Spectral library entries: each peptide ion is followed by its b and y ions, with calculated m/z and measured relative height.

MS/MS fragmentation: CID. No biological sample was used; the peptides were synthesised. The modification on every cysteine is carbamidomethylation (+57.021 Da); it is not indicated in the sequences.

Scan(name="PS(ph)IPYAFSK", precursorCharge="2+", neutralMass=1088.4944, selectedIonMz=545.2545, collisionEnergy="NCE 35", ions={234.145: (5, "y2"), 265.058: (5, "b2"), 356.687: (12, "y6++"), 378.142: (5, "b3"), 381.213: (6, "y3"), 413.229: (1, "y7++"), 452.250: (9, "y4"), 475.195: (1, "b4"), 496.728: (100, "y8++"), 615.314: (3, "y5"), 638.259: (1, "b5"), 709.296: (1, "b6"), 712.366: (57, "y6"), 825.451: (8, "y7"), 856.364: (1, "b7"), 992.449: (3, "y8")})

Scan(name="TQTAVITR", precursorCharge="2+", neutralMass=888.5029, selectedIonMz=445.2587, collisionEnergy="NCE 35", ions={175.119: (1, "y1"), 230.114: (50, "b2"), 276.167: (6, "y2"), 331.161: (10, "b3"), 389.251: (16, "y3"), 394.735: (3, "y7++"), 402.198: (5, "b4"), 488.319: (15, "y4"), 501.267: (5, "b5"), 559.356: (24, "y5"), 614.351: (2, "b6"), 660.404: (100, "y6")})

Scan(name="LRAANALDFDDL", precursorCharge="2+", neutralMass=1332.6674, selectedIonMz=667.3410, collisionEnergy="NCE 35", ions={247.129: (11, "y2"), 270.192: (4, "b2"), 341.230: (2, "b3"), 362.156: (8, "y3"), 412.267: (8, "b4"), 413.233: (5, "b8++"), 486.767: (6, "b9++"), 509.224: (22, "y4"), 526.310: (16, "b5"), 544.280: (21, "b10++"), 597.347: (27, "b6"), 601.794: (84, "b11++"), 610.799: (5, "y11++"), 624.251: (35, "y5"), 710.431: (100, "b7"), 737.335: (14, "y6"), 808.372: (10, "y7"), 825.458: (71, "b8"), 922.415: (6, "y8"), 972.526: (42, "b9"), 993.452: (1, "y9"), 1064.490: (6, "y10"), 1087.553: (33, "b10"), 1202.580: (8, "b11")})

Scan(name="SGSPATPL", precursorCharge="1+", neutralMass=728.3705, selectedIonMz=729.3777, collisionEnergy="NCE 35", ions={229.155: (2, "y2"), 330.202: (4, "y3"), 400.183: (1, "b5"), 498.292: (29, "y5"), 501.230: (100, "b6"), 585.324: (3, "y6"), 598.283: (2, "b7")})

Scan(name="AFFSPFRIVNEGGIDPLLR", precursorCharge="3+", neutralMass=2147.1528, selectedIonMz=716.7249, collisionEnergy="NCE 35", ions={219.113: (5, "b2"), 249.674: (1, "y4++"), 288.203: (2, "y2"), 363.729: (2, "y6++"), 366.181: (7, "b3"), 401.287: (2, "y3"), 420.751: (2, "y8++"), 427.221: (2, "b7++"), 453.213: (15, "b4"), 483.763: (3, "b8++"), 485.272: (4, "y9++"), 498.340: (50, "y4"), 533.298: (16, "b9++"), 542.293: (19, "y10++"), 590.319: (11, "b10++"), 591.828: (6, "y11++"), 613.367: (68, "y5"), 648.370: (3, "y12++"), 654.840: (40, "b11++"), 683.351: (32, "b12++"), 697.334: (3, "b6"), 726.451: (15, "y6"), 768.404: (40, "b14++"), 783.472: (31, "y7"), 799.954: (4, "y14++"), 825.917: (25, "b15++"), 840.494: (58, "y8"), 848.481: (100, "y15++"), 853.436: (3, "b7"), 891.997: (66, "y16++"), 930.986: (2, "b17++"), 965.531: (85, "y17++"), 966.520: (40, "b8"), 969.536: (9, "y9"), 987.528: (6, "b18++"), 1065.588: (21, "b9"), 1083.579: (20, "y10"), 1179.631: (5, "b10"), 1308.674: (2, "b11"), 1422.716: (2, "b13")})

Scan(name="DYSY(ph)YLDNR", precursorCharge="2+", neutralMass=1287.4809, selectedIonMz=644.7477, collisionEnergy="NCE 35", ions={259.140: (1, "y4++"), 279.098: (20, "b2"), 289.162: (27, "y2"), 340.672: (4, "y5++"), 366.130: (14, "b3"), 404.189: (49, "y3"), 462.187: (1, "y6++"), 505.703: (71, "y7++"), 517.273: (35, "y4"), 587.234: (17, "y8++"), 609.159: (31, "b4"), 680.336: (59, "y5"), 772.223: (17, "b5"), 885.307: (33, "b6"), 923.366: (44, "y6"), 1000.334: (25, "b7"), 1010.398: (100, "y7"), 1114.376: (9, "b8")})

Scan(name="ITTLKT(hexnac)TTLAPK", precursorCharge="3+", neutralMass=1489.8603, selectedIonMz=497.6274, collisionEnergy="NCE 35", ions={215.139: (15, "b2"), 244.166: (3, "y2"), 315.203: (7, "y3"), 316.187: (2, "b3"), 428.287: (1, "y4"), 429.271: (2, "b4"), 481.774: (3, "b7++"), 531.806: (3, "y8++"), 557.366: (1, "b5"), 588.348: (24, "y9++"), 588.840: (13, "b9++"), 630.382: (3, "y6"), 638.872: (100, "y10++"), 689.395: (15, "y11++")})

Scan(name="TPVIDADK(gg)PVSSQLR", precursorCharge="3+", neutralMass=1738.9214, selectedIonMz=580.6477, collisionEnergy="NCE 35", ions={175.119: (2, "y1"), 199.108: (6, "b2"), 288.203: (3, "y2"), 298.176: (19, "b3"), 345.201: (1, "y6++"), 393.727: (100, "y7++"), 411.260: (19, "b4"), 416.262: (7, "y3"), 477.748: (31, "b8++"), 503.294: (27, "y4"), 514.796: (60, "y8++"), 526.287: (16, "b5"), 572.309: (23, "y9++"), 575.809: (2, "b10++"), 590.326: (81, "y5"), 597.324: (9, "b6"), 607.828: (16, "y10++"), 619.325: (14, "b11++"), 662.841: (3, "b12++"), 665.341: (34, "y11++"), 689.394: (15, "y6"), 712.351: (25, "b7"), 721.884: (39, "y12++"), 726.870: (3, "b13++"), 771.418: (45, "y13++"), 783.412: (4, "b14++"), 786.447: (91, "y7"), 819.944: (9, "y14++"), 954.489: (30, "b8"), 1028.585: (1, "y8")})